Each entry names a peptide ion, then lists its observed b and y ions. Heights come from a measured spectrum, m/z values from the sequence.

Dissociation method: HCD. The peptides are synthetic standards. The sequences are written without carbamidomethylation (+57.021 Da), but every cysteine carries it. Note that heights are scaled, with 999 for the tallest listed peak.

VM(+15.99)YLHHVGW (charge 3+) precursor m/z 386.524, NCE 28
205.097 = 999 = y1
247.111 = 333 = b2
262.119 = 589 = y2
318.156 = 51 = y5++
361.187 = 102 = y3
374.698 = 51 = y6++
399.192 = 435 = b6++
410.174 = 179 = b3
448.726 = 77 = b7++
456.230 = 205 = y7++
477.237 = 230 = b8++
498.246 = 563 = y4
529.747 = 538 = y8++
635.305 = 333 = y5
660.317 = 333 = b5
748.389 = 205 = y6
797.376 = 359 = b6
911.452 = 51 = y7

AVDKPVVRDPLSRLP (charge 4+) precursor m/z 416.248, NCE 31
116.071 = 30 = y1
171.113 = 40 = b2
327.522 = 20 = b9+++
385.256 = 10 = y3
416.919 = 60 = y11+++
459.617 = 30 = y12+++
472.288 = 210 = y4
477.280 = 10 = y8++
490.780 = 80 = b9++
526.814 = 80 = y9++
530.982 = 30 = y14+++
539.306 = 20 = b10++
576.348 = 100 = y10++
585.372 = 20 = y5
624.875 = 999 = y11++
682.425 = 140 = y6
688.922 = 50 = y12++
746.436 = 50 = y13++

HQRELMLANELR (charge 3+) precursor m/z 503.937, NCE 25
175.119 = 140 = y1
211.617 = 10 = b3++
266.125 = 40 = b2
266.148 = 30 = y4++
276.138 = 90 = b4++
288.203 = 659 = y2
301.666 = 30 = y5++
332.680 = 340 = b5++
358.208 = 120 = y6++
398.200 = 739 = b6++
417.246 = 80 = y3
422.226 = 10 = b3
423.729 = 30 = y7++
454.742 = 769 = b7++
490.261 = 529 = b8++
531.289 = 500 = y4
547.282 = 230 = b9++
551.268 = 30 = b4
602.326 = 909 = y5
611.803 = 749 = b10++
622.843 = 260 = y10++
664.353 = 130 = b5
668.346 = 60 = b11++
686.872 = 999 = y11++
715.410 = 500 = y6
795.393 = 230 = b6
846.450 = 130 = y7
908.477 = 80 = b7
959.534 = 30 = y8
979.514 = 50 = b8

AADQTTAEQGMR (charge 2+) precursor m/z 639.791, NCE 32
143.081 = 310 = b2
175.119 = 140 = y1
258.108 = 240 = b3
306.159 = 40 = y2
363.181 = 230 = y3
386.167 = 90 = b4
396.687 = 20 = y7++
487.215 = 90 = b5
491.239 = 290 = y4
588.262 = 20 = b6
604.272 = 20 = y11++
620.282 = 400 = y5
659.299 = 20 = b7
691.319 = 639 = y6
792.367 = 999 = y7
893.415 = 909 = y8
1021.473 = 150 = y9
1136.500 = 150 = y10

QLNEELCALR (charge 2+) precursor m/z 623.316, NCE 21
175.119 = 500 = y1
242.150 = 500 = b2
288.203 = 250 = y2
359.240 = 500 = y3
485.235 = 125 = b4
502.745 = 250 = y8++
519.271 = 999 = y4
632.355 = 999 = y5
761.397 = 624 = y6
890.440 = 375 = y7
1004.483 = 874 = y8

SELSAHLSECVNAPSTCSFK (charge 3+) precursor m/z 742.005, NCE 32
147.113 = 40 = y1
217.082 = 280 = b2
294.181 = 30 = y2
330.166 = 50 = b3
381.213 = 60 = y3
413.692 = 360 = y7++
417.198 = 20 = b4
449.210 = 30 = y8++
488.235 = 10 = b5
541.244 = 60 = y4
557.745 = 70 = b10++
607.280 = 50 = b11++
625.294 = 90 = b6
642.292 = 100 = y5
664.301 = 30 = b12++
699.820 = 110 = b13++
729.324 = 180 = y6
738.378 = 140 = b7
825.410 = 70 = b8
826.376 = 999 = y7
897.413 = 200 = y8
954.453 = 130 = b9
1004.467 = 20 = y18++
1011.456 = 230 = y9
1110.525 = 30 = y10
1114.483 = 190 = b10
1213.552 = 70 = b11
1327.595 = 40 = b12
1398.632 = 40 = b13
1399.598 = 30 = y12

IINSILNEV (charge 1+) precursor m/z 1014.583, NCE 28
227.175 = 220 = b2
247.129 = 30 = y2
341.218 = 280 = b3
361.172 = 80 = y3
428.250 = 999 = b4
474.256 = 100 = y4
541.334 = 579 = b5
654.419 = 220 = b6
768.461 = 70 = b7
788.415 = 50 = y7
897.504 = 330 = b8

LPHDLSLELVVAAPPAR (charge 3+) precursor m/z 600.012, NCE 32
175.119 = 50 = y1
211.144 = 20 = b2
220.634 = 140 = y4++
256.153 = 30 = y5++
341.206 = 20 = y7++
343.209 = 70 = y3
348.203 = 10 = b3
440.262 = 949 = y4
453.240 = 170 = b8++
463.230 = 50 = b4
509.782 = 270 = b9++
511.299 = 609 = y5
559.316 = 160 = b10++
576.314 = 40 = b5
582.336 = 999 = y6
608.850 = 30 = b11++
663.346 = 60 = b6
681.404 = 679 = y7
776.430 = 70 = b7
780.473 = 120 = y8
893.557 = 20 = y9
905.473 = 589 = b8
1018.557 = 589 = b9
1117.625 = 310 = b10
1216.694 = 10 = b11

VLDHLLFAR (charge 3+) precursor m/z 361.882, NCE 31
175.119 = 240 = y1
213.160 = 20 = b2
246.156 = 100 = y2
378.729 = 390 = y6++
393.224 = 380 = y3
436.243 = 130 = y7++
465.246 = 40 = b4
492.785 = 40 = y8++
506.309 = 999 = y4
578.330 = 10 = b5
619.393 = 929 = y5
756.452 = 120 = y6
871.478 = 60 = y7

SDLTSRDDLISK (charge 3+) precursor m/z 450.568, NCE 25
147.113 = 40 = y1
203.066 = 220 = b2
234.145 = 100 = y2
316.150 = 30 = b3
347.229 = 20 = y3
460.313 = 30 = y4
467.254 = 190 = y8++
517.777 = 599 = y9++
574.320 = 999 = y10++
631.833 = 310 = y11++

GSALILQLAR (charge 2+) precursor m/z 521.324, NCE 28
145.061 = 30 = b2
175.119 = 80 = y1
216.098 = 280 = b3
246.156 = 130 = y2
300.695 = 20 = y5++
329.182 = 460 = b4
357.237 = 40 = y6++
359.240 = 130 = y3
413.779 = 50 = y7++
442.266 = 180 = b5
449.298 = 10 = y8++
487.299 = 370 = y4
555.350 = 30 = b6
600.383 = 999 = y5
683.409 = 10 = b7
713.467 = 659 = y6
826.551 = 140 = y7
897.588 = 40 = y8

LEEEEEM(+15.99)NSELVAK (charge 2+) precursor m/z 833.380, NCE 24
147.113 = 224 = y1
218.150 = 999 = y2
243.134 = 714 = b2
317.218 = 408 = y3
372.177 = 367 = b3
430.302 = 224 = y4
501.219 = 265 = b4
518.753 = 20 = y9++
559.345 = 122 = y5
583.274 = 41 = y10++
630.262 = 184 = b5
646.377 = 163 = y6
647.795 = 41 = y11++
712.316 = 408 = y12++
759.304 = 122 = b6
760.420 = 306 = y7
776.838 = 102 = y13++
906.340 = 61 = b7
907.455 = 367 = y8
1020.383 = 41 = b8
1036.498 = 489 = y9
1107.415 = 41 = b9
1165.541 = 428 = y10
1236.457 = 82 = b10
1294.583 = 306 = y11
1349.541 = 102 = b11
1423.626 = 306 = y12
1448.610 = 143 = b12
1519.647 = 41 = b13